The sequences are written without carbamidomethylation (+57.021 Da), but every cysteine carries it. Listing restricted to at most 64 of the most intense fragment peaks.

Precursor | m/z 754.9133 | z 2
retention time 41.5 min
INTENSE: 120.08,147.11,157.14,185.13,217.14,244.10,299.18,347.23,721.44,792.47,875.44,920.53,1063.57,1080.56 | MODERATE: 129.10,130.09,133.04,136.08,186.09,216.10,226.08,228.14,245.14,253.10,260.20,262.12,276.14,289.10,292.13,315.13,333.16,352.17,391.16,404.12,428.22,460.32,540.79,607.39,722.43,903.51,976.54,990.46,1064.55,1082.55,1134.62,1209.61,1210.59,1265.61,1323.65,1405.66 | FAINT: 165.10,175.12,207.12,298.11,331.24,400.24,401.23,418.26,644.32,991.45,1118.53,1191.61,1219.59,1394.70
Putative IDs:
#1 LGGFASTQDTTVALK (90%)
Elemental formula: C66H109N17O23
Precursor error: +15.8 ppm
Matched intensity: 18%
Bonds covered: 7 of 14
Protein: CD109 antigen (CD109, Q6YHK3)
Position in protein: 1175-1189
Species: Homo sapiens
Order taken from the database: L1-G3, T7-V12
What each peak is:
| m/z | ion |
|---|---|
| 147.11 | y(1) |
| 260.20 | y(2) |
| 331.24 | y(3) |
| 976.54 | y(9) |
| 1063.57 | y(10) |
| 1134.62 | y(11) |
| 228.14 | b(3) |
| 129.10 | y(1)-H2O |
| 130.09 | y(1)-NH3 |
| 120.08 | F immonium |

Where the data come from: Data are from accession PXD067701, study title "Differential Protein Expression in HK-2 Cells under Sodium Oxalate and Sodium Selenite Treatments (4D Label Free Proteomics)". Sampled organism(s): Homo sapiens. Experimental condition: strain: HK-2; material: cells; treatment: sodium oxalate. Cleavage enzyme: trypsin. Note that the data were acquired on Q Exactive with HCD fragmentation.